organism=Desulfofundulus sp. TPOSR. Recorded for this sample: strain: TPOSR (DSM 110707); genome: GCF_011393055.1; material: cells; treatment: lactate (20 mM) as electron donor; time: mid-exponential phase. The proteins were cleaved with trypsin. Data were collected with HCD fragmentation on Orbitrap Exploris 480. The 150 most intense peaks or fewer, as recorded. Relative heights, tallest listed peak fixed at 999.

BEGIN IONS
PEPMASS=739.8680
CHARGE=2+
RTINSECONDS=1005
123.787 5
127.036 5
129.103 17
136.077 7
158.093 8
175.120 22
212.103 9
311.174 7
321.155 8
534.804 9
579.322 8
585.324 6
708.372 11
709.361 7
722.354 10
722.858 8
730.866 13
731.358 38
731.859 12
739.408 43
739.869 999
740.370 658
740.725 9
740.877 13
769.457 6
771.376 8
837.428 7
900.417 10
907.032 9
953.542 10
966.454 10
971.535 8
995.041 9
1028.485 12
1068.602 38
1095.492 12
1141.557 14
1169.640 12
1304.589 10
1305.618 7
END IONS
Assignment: LNREEEEQLYR [high, 99%]
Molecular formula: C62H99N19O23; Monoisotopic mass: 1477.7161 Da; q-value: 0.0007; Order taken from the database: L1-R3
Peak labels: 136.077 (imm(Y)), 158.093 (y1-NH3), 175.120 (y1), 321.155 (y2-NH3), 579.322 (y4), 708.372 (y5), 730.866 (p-H2O 2+), 731.358 (p-NH3 2+), 731.859 (p-NH3 2+ isotope), 739.869 (p 2+), 740.370 (p 2+ isotope), 740.877 (p 2+ 2nd isotope), 771.376 (b6), 837.428 (y6), 900.417 (b7), 966.454 (y7), 1028.485 (b8), 1095.492 (y8), 1141.557 (b9), 1304.589 (b10)